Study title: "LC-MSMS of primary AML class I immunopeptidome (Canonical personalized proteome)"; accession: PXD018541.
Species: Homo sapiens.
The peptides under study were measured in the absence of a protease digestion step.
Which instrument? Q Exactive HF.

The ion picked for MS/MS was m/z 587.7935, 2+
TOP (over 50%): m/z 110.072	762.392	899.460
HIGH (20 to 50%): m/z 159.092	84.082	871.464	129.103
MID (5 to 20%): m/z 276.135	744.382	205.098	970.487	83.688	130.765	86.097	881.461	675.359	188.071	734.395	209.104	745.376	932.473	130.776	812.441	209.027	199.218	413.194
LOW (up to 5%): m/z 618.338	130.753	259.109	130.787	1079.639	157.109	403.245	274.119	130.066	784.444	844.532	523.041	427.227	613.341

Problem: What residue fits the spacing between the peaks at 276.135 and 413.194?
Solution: Peak-to-peak difference 137.059; matches histidine (H), residue mass 137.059.

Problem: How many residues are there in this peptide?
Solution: It has 10 residues.

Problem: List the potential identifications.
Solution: RVFSQGSHAW, 99%

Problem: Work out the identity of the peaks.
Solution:
y1	205.098
y2	276.135
y3	413.194
b3	403.245
b5	618.338
b6	675.359
b7	762.392
b9	970.487
b7-H2O	744.382
a7	734.395
int(HA)	209.104
immonium H	110.072
immonium W	159.092

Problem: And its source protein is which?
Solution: E3 ubiquitin-protein ligase TRIM35 (TRIM35, Q9UPQ4), residues 349 to 358.

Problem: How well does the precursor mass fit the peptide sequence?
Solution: The error is +3.8 ppm relative to the theoretical m/z of 587.7912.

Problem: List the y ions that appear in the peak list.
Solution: y1, y2 and y3.

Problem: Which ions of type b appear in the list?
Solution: b3, b5, b6, b7 and b9.